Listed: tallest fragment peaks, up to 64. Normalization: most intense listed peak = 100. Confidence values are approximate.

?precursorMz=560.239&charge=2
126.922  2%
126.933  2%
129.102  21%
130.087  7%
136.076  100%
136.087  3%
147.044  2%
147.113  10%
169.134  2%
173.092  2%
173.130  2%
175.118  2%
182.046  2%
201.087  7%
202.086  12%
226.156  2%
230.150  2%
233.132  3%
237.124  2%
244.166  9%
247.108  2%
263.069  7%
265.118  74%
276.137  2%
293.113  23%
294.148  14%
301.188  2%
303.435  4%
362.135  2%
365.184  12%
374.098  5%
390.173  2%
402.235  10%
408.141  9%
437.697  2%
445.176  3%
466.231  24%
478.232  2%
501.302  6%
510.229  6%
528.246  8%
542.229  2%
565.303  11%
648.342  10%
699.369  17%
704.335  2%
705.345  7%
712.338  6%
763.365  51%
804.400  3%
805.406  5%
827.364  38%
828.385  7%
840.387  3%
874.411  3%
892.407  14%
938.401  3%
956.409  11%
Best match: YEDM[Oxidation]VTAM[Oxidation]K (very strong)
Formula: C46H74N10O18S2; Matched intensity: 78%; Bond coverage: 8 of 8; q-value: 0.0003; Order taken from the database: none
Labelled peaks:
ion	m/z
y(1)	147.113
y(2)	294.148
y(3)	365.184
y(4)	466.231
y(5)	565.303
y(6)	712.338
y(7)	827.364
y(8)	956.409
b(2)	293.113
b(3)	408.141
y(1)-H2O	129.102
y(1)-NH3	130.087
y(2)-CH4SO	230.150
y(2)-H2O	276.137
y(3)-CH4SO	301.188
y(4)-CH4SO	402.235
y(5)-CH4SO	501.302
y(6)-CH4SO	648.342
y(7)-CH4SO	763.365
y(8)-CH4SO	892.407
y(8)-H2O	938.401
a(2)	265.118
internal-TA	173.092
internal-DM[Oxidation]	263.069
Imm-Y	136.076

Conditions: The protein sample was treated with trypsin for digestion. Fragment ions were generated by HCD.